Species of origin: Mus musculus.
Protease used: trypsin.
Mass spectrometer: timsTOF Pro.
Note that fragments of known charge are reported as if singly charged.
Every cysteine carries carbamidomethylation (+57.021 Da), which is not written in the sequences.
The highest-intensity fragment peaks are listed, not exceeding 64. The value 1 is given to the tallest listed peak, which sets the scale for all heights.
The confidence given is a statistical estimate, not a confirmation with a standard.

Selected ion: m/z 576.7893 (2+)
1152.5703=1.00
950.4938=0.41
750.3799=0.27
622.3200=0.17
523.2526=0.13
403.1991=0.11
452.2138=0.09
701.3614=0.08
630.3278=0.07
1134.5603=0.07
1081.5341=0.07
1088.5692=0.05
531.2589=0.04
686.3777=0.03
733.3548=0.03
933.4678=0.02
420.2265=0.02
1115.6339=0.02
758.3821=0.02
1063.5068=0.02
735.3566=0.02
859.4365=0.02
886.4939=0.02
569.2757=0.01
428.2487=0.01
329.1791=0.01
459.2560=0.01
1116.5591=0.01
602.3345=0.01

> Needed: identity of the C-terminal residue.
Lysine (K)

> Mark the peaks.
329.1791	internal-K[Lactyl]Q
403.1991	b(3)
428.2487	internal-K[Lactyl]QV
452.2138	y(4)
459.2560	y(5)-CH4SO
523.2526	y(5)
531.2589	b(4)
602.3345	a(5)
622.3200	y(6)
630.3278	b(5)
686.3777	y(7)-CH4SO
701.3614	b(6)
733.3548	y(7)-NH3
750.3799	y(7)
758.3821	b(7)
859.4365	b(8)
886.4939	y(8)-CH4SO
933.4678	y(8)-NH3
950.4938	y(8)
1081.5341	y(9)
1152.5703	parent

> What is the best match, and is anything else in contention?
AMK[Lactyl]QVAGTM[Oxidation]K (probable)